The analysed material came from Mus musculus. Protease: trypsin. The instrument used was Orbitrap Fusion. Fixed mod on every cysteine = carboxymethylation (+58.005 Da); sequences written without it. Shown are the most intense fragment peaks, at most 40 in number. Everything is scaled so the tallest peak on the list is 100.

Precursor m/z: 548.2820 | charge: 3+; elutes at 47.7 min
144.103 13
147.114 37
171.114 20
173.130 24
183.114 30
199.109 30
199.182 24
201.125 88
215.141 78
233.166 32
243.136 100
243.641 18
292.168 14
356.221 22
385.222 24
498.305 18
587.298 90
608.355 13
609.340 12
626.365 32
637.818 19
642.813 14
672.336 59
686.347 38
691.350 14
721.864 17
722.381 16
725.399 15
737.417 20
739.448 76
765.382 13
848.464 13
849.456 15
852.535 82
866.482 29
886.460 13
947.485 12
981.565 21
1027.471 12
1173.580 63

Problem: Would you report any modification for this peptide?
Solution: No modification to report.

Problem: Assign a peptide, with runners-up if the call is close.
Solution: ISAPTPEEKEDWIK
How sure: almost certain, 99%

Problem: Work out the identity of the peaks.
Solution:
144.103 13 ?
147.114 37 y1
171.114 20 ?
173.130 24 a2
183.114 30 b2-18
199.109 30 ?
199.182 24 ?
201.125 88 b2
215.141 78 ?
233.166 32 ?
243.136 100 ?
243.641 18 ?
292.168 14 ?
356.221 22 ?
385.222 24 ?
498.305 18 ?
587.298 90 y9(2+)
608.355 13 ?
609.340 12 ?
626.365 32 ?
637.818 19 y10(2+)
642.813 14 ?
672.336 59 y5-18
686.347 38 y11(2+)
691.350 14 ?
721.864 17 y12(2+)
722.381 16 ?
725.399 15 ?
737.417 20 ?
739.448 76 ?
765.382 13 y13(2+)
848.464 13 ?
849.456 15 ?
852.535 82 ?
866.482 29 ?
886.460 13 ?
947.485 12 y7
981.565 21 ?
1027.471 12 ?
1173.580 63 y9

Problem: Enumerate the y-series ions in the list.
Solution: y1, y7, y9, y10, y11, y12 and y13.

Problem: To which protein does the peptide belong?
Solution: Cytohesin-1 (Cyth1, Q9QX11), residues 357 to 370; number of other genes with the same peptide: 1.

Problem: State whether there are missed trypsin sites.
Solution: The count is 1, after K9.

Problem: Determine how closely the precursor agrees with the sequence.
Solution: The expected m/z is 548.2823, making the error -0.5 ppm.